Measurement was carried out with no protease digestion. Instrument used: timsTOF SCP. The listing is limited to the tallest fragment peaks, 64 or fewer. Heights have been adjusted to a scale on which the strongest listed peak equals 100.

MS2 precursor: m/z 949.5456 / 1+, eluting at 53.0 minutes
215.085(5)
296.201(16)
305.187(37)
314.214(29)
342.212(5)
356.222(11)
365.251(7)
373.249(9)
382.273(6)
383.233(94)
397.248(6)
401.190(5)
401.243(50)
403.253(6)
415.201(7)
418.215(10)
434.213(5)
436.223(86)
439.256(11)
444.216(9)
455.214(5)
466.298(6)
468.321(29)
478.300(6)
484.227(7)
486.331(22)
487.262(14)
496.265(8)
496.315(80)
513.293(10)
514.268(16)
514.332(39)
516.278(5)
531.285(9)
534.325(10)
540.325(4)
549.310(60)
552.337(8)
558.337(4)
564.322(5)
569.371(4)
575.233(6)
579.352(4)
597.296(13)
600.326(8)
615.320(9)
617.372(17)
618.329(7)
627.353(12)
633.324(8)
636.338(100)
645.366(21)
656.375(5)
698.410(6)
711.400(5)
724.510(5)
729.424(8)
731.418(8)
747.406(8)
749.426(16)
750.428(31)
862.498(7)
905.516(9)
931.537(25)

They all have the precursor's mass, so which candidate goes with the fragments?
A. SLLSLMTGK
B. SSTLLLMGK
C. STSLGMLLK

Answer: A
Count the b and y ions that match: 10 for A, 1 for B and 1 for C.

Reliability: 0.99
Labelled peaks:
636.338  y6
383.233  b4-H2O
436.223  y4
496.315  b5-H2O
549.310  y5
401.243  b4
514.332  b5
305.187  y3
314.214  b3
931.537  prec-H2O
486.331  a5
645.366  b6
617.372  a6
749.426  y7
627.353  b6-H2O
418.215  y4-H2O
531.285  y5-H2O
373.249  a4
731.418  y7-H2O
618.329  y6-H2O
862.498  y8